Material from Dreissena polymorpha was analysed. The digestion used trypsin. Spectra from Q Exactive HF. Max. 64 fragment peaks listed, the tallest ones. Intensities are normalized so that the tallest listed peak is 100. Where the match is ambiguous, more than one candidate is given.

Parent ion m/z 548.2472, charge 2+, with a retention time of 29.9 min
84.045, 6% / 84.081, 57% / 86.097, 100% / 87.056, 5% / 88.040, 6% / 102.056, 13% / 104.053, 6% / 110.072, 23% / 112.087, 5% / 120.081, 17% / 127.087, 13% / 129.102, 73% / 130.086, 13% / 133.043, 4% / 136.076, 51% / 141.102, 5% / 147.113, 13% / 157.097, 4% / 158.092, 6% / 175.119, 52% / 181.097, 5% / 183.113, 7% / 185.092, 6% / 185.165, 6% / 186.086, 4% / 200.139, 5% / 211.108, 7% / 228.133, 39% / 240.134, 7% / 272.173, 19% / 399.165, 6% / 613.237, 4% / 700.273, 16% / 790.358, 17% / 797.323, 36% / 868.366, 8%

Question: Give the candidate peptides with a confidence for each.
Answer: INAPSYC[Carbamidomethyl]DR - 0.99

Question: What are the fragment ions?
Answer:
175.119,y1
613.237,y4
700.273,y5
797.323,y6
399.165,y6 2+
868.366,y7
228.133,b2
158.092,y1-NH3
211.108,b2-NH3
200.139,a2
157.097,internal PS-CO
185.092,internal PS
186.086,internal NA
86.097,Imm-L/I
87.056,Imm-N
88.040,Imm-D
112.087,Imm-R-NH3
133.043,Imm-C(cam)
136.076,Imm-Y

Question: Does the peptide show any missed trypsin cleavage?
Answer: None.

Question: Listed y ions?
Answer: y1, y4, y5, y6 and y7.